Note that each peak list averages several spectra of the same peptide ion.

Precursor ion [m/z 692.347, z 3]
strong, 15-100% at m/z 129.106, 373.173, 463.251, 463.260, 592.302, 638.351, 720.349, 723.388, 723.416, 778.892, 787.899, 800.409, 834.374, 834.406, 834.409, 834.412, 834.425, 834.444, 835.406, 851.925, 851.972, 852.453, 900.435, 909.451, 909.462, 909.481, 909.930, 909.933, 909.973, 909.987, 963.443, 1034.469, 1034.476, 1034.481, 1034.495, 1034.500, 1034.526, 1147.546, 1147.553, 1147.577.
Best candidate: SGLDEQGLKIAENQETSQK
Estimated confidence: 0.99
PTMs: none; Molecular formula: C85H143N25O35; Monoisotopic mass: 2074.0178 Da; Explained intensity: 43%
Peak labels: 129.106 -> y1-H2O | 373.173 -> b4 | 463.251 -> y4 | 592.302 -> y5 | 638.351 -> y11^2 | 720.349 -> y6 | 723.388 -> y13^2 | 778.892 -> y14-NH3^2 | 800.409 -> b8 | 834.406 -> y7 | 851.925 -> y15^2 | 900.435 -> y16-H2O^2 | 909.451 -> y16^2 | 963.443 -> y8 | 1034.476 -> y9 | 1147.553 -> y10

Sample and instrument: Taxonomy: Zea mays. Fragmentation: CID.